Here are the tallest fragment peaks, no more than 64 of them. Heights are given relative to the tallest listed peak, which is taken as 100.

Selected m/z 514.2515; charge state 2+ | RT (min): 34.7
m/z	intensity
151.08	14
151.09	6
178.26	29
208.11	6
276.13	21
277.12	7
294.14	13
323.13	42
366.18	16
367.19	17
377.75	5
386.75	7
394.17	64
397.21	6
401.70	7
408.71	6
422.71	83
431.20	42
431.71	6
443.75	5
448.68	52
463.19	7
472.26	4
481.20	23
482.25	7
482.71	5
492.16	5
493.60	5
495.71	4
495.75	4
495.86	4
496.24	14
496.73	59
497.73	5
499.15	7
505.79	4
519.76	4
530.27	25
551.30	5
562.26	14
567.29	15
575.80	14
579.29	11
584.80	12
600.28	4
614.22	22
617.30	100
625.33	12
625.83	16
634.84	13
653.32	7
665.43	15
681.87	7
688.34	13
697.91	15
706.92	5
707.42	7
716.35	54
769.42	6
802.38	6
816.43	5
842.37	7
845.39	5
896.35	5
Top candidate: QPNASVHQF
Conf.: 0.99
Lower-ranked matches: none
Molecular formula: C45H66N14O14
Intensity explained: 51%
Cleavages seen: 7 of 8
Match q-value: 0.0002
Protein: Protein unc-13 homolog B (UNC13B, O14795)
Observed mass: 1026.488 Da
Explained peaks: 208.11 (b2-H2O) | 276.13 (y2-H2O) | 277.12 (y2-NH3) | 294.14 (y2) | 323.13 (b3-NH3) | 394.17 (b4-NH3) | 401.70 (y7²⁺) | 422.71 (b8-H2O²⁺) | 431.20 (y3) | 431.71 (b8²⁺) | 481.20 (b5-NH3) | 530.27 (y4) | 579.29 (b6-H2O) | 600.28 (y5-NH3) | 617.30 (y5) | 688.34 (y6) | 716.35 (b7-H2O) | 802.38 (y7) | 845.39 (b8-NH3)

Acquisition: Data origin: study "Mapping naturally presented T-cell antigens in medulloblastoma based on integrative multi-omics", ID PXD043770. This one is from Homo sapiens. Recorded for this sample: material: brain tumor tissue; clinical group: medulloblastoma; extract: HLA class I immunoprecipitation (W6/32). These peptides were analyzed without prior protease digestion. Setup: Orbitrap Fusion Lumos, CID.